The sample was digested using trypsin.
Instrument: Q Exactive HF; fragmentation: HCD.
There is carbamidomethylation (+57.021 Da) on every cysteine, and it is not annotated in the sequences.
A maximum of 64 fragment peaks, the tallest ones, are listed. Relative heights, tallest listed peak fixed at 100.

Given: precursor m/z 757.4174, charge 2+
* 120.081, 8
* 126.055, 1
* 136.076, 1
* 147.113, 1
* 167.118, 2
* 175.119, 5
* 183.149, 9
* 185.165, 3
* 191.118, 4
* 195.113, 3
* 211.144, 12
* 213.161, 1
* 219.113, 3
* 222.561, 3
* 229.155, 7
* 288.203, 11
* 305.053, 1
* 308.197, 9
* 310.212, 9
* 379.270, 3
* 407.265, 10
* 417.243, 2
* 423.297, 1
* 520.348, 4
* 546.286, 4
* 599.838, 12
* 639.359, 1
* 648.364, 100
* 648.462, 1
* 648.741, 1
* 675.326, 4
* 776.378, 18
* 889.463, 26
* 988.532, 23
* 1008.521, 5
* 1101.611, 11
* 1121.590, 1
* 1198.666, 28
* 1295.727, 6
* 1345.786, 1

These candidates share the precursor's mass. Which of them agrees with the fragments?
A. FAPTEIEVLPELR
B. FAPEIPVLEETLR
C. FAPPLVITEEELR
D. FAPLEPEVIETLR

Option C, FAPPLVITEEELR.

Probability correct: 99%
Fragment assignments: 175.119 y1 +R, 288.203 y2 +L, 417.243 y3 +E, 546.286 y4 +E, 675.326 y5 +E, 776.378 y6 +T, 889.463 y7 +I, 988.532 y8 +V, 1101.611 y9 +L, 1198.666 y10 +P, 599.838 y10^2+, 1295.727 y11 +P, 648.364 y11^2+, 219.113 b2 +FA, 639.359 y11-H2O^2+, 191.118 a2, 167.118 PP-CO internal, 183.149 PL-CO internal, 185.165 LV-CO internal, 195.113 PP internal, 211.144 PL internal, 213.161 LV internal, 308.197 PPL internal, 310.212 PLV internal, 407.265 PPLV internal, 423.297 PLVI internal, 520.348 PPLVI internal, 120.081 immonium F